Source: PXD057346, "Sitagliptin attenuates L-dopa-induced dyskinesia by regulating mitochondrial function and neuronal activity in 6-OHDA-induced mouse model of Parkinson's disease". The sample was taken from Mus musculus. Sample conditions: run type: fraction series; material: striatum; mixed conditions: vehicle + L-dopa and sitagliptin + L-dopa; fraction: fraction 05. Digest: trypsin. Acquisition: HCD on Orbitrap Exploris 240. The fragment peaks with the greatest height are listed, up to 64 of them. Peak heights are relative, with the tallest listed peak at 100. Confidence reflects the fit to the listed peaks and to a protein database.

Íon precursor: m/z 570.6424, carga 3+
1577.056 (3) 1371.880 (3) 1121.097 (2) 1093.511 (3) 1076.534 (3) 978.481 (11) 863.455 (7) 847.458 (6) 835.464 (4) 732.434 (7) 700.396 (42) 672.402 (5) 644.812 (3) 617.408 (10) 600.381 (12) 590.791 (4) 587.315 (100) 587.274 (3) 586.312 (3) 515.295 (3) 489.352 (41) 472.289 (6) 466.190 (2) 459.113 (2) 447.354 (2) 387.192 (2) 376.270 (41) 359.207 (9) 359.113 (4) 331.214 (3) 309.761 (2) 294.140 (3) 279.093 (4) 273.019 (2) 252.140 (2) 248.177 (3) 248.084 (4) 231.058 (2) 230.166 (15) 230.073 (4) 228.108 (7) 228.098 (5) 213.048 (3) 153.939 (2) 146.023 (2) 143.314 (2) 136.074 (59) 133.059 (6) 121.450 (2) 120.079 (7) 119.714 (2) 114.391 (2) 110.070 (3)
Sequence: [TMT6plex]-ELDLYDN[Deamidated]QIK[TMT6plex]
ID confidence: near certain
Molecular formula: C71[13C]8H126N14[15N]2O25; Calculated mass: 1708.9289 Da; Error: -13.8 ppm; Intensity explained: 80%; Cleavages seen: 9 of 9; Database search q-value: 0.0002; Protein match: Protein phosphatase 1 regulatory subunit 7 (Ppp1r7, Q3UM45); Location: 125-134; Protein's organism: Mus musculus; Residues whose order the peaks leave open: none
Marked peaks:
Y immonium 136.074
whole tag 230.166
int DN[Deamidated] 231.058
int YD 279.093
a(1) 331.214
int DN[Deamidated]Q 359.113
b(1) 359.207
y(1) 376.270
b(2) 472.289
y(2) 489.352
b(3) 587.315
y(3)-NH3 600.381
y(3) 617.408
a(4) 672.402
b(4) 700.396
y(4) 732.434
a(5) 835.464
y(5) 847.458
b(5) 863.455
b(6) 978.481
b(7) 1093.511